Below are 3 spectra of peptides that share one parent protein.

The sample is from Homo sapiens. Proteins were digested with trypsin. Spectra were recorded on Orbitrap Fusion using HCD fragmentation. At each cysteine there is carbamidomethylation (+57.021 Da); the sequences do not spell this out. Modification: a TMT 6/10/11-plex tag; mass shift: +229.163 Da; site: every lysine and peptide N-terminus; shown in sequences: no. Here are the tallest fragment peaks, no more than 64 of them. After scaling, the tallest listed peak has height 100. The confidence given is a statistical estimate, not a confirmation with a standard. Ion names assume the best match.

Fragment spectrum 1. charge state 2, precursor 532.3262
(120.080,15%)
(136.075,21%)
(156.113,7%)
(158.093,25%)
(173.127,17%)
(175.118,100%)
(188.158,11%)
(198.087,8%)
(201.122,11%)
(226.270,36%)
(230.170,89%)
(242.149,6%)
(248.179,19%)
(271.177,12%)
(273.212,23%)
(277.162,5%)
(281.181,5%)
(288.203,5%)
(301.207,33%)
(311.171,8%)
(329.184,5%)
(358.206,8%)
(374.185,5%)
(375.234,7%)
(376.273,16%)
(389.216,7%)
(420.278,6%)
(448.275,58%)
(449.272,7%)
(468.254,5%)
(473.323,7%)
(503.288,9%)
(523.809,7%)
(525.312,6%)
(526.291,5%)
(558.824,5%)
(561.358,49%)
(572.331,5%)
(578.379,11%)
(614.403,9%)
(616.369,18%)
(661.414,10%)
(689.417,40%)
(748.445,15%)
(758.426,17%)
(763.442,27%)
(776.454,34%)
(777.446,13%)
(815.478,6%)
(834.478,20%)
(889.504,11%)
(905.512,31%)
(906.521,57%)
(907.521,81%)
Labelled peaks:
- 120.080: F immonium
- 158.093: y1-NH3
- 173.127: internal SL-CO
- 175.118: y1
- 201.122: internal SL
- 230.170: cleaved tag
- 242.149: internal LQ
- 271.177: y2-NH3
- 273.212: a1
- 288.203: y2
- 301.207: b1
- 311.171: internal LQS-H2O
- 329.184: internal LQS
- 358.206: y3-NH3
- 375.234: y3
- 389.216: internal FLQ
- 420.278: a2
- 448.275: b2
- 503.288: y4
- 523.809: prec-NH3(2+)
- 561.358: b3
- 616.369: y5
- 689.417: b4
- 763.442: y6
- 776.454: b5
Peptide candidates:
1. AFLQSLR - 0.99

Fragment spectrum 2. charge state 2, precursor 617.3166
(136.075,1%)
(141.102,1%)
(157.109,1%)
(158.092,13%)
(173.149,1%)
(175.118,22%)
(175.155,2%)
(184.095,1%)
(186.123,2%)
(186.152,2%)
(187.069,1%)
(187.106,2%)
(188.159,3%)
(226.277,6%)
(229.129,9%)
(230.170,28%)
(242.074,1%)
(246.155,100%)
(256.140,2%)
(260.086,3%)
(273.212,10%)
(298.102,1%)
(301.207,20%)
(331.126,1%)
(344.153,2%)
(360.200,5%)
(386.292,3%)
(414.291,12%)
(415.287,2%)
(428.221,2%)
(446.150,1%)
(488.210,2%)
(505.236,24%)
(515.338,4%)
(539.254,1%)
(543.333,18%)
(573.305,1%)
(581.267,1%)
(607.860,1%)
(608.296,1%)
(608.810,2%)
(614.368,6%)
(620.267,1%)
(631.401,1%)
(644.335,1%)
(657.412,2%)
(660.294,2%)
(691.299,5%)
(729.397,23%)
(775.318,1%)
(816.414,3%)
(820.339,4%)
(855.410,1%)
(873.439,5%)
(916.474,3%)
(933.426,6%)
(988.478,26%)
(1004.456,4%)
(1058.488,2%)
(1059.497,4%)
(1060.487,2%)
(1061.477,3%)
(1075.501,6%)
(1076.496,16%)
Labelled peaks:
- 157.109: y1-H2O
- 158.092: y1-NH3
- 175.118: y1
- 187.069: internal AD
- 229.129: y2-NH3
- 230.170: cleaved tag
- 242.074: internal DSG-H2O
- 246.155: y2
- 260.086: internal DSG
- 273.212: a1
- 301.207: b1
- 331.126: internal ADSG
- 344.153: y3-NH3
- 386.292: a2
- 414.291: b2
- 488.210: y5-NH3
- 505.236: y5
- 515.338: a3
- 543.333: b3
- 614.368: b4
- 620.267: y6
- 691.299: y7
- 729.397: b5
- 820.339: y8
- 933.426: y9
- 988.478: b8
Peptide candidates:
1. ALEADSGDAR - 0.99

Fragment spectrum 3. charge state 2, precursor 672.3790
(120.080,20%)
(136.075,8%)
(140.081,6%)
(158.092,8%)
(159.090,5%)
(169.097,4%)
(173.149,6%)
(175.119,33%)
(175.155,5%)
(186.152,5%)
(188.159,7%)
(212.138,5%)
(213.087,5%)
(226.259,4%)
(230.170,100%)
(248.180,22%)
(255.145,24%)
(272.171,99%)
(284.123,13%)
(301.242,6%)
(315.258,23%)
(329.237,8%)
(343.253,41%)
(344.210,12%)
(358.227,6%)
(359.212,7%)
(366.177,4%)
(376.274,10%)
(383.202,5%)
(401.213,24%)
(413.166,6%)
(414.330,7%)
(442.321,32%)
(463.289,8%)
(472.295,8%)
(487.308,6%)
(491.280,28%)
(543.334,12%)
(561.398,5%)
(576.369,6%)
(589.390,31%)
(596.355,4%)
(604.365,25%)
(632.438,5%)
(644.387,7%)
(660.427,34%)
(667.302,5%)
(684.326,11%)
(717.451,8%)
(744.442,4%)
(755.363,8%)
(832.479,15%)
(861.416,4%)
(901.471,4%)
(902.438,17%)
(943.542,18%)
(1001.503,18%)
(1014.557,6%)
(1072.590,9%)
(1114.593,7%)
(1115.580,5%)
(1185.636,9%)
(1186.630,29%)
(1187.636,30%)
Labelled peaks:
- 120.080: F immonium
- 158.092: y1-NH3
- 169.097: internal AP
- 175.119: y1
- 230.170: cleaved tag
- 255.145: y2-NH3
- 272.171: y2
- 284.123: internal PAD
- 315.258: a1
- 343.253: b1
- 383.202: y3-H2O
- 401.213: y3
- 413.166: internal PADE
- 414.330: a2
- 442.321: b2
- 561.398: a3
- 589.390: b3
- 660.427: b4
- 667.302: y6-NH3
- 684.326: y6
- 755.363: y7
- 902.438: y8
- 943.542: b7
- 1001.503: y9
- 1072.590: b8
Peptide candidates:
1. LVFAPADEPR - 0.99

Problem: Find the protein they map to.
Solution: Suppressor APC domain-containing protein 2 (SAPCD2, Q86UD0).

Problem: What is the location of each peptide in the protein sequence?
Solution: AFLQSLR (27-33), LVFAPADEPR (123-132), ALEADSGDAR (197-206).

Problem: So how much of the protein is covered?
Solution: In residues: 27 of 394, or 7%.